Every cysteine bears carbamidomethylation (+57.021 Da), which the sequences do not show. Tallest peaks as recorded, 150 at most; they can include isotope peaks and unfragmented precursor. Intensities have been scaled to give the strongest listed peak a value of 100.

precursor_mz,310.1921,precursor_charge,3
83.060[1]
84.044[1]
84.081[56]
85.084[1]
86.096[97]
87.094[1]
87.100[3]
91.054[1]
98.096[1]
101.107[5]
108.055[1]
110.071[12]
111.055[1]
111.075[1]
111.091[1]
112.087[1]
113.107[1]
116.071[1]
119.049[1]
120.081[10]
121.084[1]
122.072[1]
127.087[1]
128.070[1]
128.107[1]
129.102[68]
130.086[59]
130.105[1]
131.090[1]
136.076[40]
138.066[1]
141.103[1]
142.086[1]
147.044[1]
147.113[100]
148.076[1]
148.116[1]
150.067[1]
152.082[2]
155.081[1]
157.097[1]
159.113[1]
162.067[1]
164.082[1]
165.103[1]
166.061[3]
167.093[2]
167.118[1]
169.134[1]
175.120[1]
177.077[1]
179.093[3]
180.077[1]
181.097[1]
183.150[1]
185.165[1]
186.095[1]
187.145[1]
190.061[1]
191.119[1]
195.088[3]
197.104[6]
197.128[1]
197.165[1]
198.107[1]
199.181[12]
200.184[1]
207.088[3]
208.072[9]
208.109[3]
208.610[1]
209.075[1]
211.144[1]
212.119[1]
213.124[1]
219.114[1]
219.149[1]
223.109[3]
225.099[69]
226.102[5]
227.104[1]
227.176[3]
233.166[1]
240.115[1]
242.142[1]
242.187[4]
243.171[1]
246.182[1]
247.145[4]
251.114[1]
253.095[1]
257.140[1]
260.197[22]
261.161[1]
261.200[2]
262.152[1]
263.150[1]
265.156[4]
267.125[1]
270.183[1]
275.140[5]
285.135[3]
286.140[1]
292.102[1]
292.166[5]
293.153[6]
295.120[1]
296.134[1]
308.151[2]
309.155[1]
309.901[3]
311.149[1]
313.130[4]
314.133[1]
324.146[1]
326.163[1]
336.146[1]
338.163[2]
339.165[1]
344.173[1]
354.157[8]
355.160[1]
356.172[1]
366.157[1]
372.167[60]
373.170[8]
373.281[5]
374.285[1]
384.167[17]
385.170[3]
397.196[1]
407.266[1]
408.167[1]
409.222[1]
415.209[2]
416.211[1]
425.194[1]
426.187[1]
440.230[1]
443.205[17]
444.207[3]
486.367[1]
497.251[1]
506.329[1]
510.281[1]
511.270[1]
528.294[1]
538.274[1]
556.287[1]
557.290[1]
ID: SHFALILK
Confidence: 99%
Runners-up: none
PTMs: none
Error: +0.3 ppm
Share of listed intensity explained: 80%
Bond coverage: 6 of 7
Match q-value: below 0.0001
From protein: Eukaryotic initiation factor-3 subunit 10, putative (TGME49_201680, S8GP08)
Matched peaks: 147.113 -> y1 | 86.096 -> imm(L/I) | 225.099 -> b2 | 129.102 -> y1-H2O | 372.167 -> b3 | 130.086 -> y1-NH3 | 84.081 -> imm(K-NH3) | 260.197 -> y2 | 443.205 -> b4 | 199.181 -> internal LI-CO | 110.071 -> imm(H) | 120.081 -> imm(F) | 373.170 -> b3 isotope | 354.157 -> b3-H2O | 197.104 -> a2 | 101.107 -> imm(K) | 226.102 -> b2 isotope | 373.281 -> y3 | 242.187 -> y2-H2O | 207.088 -> b2-H2O | 87.100 -> imm(L/I) isotope | 227.176 -> internal LI | 444.207 -> b4 isotope | 285.135 -> internal HF | 415.209 -> a4 | 261.200 -> y2 isotope | 243.171 -> y2-NH3 | 148.116 -> y1 isotope | 130.105 -> y1-H2O isotope | 356.172 -> internal HFA | 556.287 -> b5 | 355.160 -> b3-H2O isotope | 425.194 -> b4-H2O | 528.294 -> a5 | 257.140 -> internal HF-CO | 131.090 -> y1-NH3 isotope | 85.084 -> imm(K-NH3) isotope | 200.184 -> internal LI-CO isotope | 219.114 -> internal FA | 374.285 -> y3 isotope | 191.119 -> internal FA-CO | 187.145 -> y3²⁺ | 344.173 -> a3 | 538.274 -> b5-H2O | 227.104 -> b2 2nd isotope | 416.211 -> a4 isotope | 557.290 -> b5 isotope | 198.107 -> a2 isotope | 111.075 -> imm(H) isotope | 121.084 -> imm(F) isotope | 486.367 -> y4 | 286.140 -> internal HF isotope

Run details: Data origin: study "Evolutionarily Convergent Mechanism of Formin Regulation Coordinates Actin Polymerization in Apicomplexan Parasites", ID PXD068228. The sample analysed here came from Toxoplasma gondii ME49. Enzyme: trypsin. The measurements were made on Orbitrap Eclipse.